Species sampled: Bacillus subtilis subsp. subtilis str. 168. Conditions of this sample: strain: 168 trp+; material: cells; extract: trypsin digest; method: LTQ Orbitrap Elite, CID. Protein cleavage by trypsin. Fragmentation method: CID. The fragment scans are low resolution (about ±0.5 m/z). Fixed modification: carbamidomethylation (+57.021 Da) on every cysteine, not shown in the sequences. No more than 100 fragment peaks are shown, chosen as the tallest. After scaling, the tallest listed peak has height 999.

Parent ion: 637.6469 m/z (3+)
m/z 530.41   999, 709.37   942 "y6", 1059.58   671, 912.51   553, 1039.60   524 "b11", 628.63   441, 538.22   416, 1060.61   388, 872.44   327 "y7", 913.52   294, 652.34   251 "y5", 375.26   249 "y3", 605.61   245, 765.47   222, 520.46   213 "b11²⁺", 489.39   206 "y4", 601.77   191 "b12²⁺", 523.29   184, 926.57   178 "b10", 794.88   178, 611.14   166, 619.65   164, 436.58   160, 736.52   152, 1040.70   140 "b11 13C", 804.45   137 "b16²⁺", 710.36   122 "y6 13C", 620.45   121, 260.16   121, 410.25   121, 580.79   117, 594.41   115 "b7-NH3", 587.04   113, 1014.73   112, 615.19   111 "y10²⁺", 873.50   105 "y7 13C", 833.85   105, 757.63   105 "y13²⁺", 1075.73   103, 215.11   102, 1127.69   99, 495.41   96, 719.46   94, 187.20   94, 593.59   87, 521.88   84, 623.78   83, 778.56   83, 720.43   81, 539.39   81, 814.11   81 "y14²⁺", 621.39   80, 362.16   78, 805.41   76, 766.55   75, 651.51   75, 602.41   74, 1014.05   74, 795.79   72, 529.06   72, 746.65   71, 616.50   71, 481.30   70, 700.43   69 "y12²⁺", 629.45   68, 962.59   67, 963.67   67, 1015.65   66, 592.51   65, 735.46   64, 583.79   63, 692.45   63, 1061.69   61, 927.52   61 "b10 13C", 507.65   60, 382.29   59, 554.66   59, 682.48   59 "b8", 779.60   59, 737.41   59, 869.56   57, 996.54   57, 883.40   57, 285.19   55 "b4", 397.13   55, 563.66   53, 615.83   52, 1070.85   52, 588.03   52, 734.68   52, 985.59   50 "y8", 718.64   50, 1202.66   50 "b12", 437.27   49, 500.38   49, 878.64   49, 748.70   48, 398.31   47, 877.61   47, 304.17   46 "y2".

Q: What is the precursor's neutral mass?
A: A neutral mass of 1909.919 Da follows from (m/z − 1.00728) × 3.

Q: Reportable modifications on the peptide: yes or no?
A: Modifications to report: none.

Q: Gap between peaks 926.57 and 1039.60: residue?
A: For a gap of 113.03, the match is leucine or isoleucine (L/I), with residue mass 113.08.

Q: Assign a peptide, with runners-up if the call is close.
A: AGGVINVADELYGYNAER, probability 99%

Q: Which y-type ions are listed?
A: y2, y3, y4, y5, y6, y7, y8, y10, y12, y13 and y14.

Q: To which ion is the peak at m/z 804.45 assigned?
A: The ion b16²⁺ accounts for m/z 804.45: the first 16 residues (AGGVINVADELYGYNA), charge 2+.

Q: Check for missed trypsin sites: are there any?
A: It has none.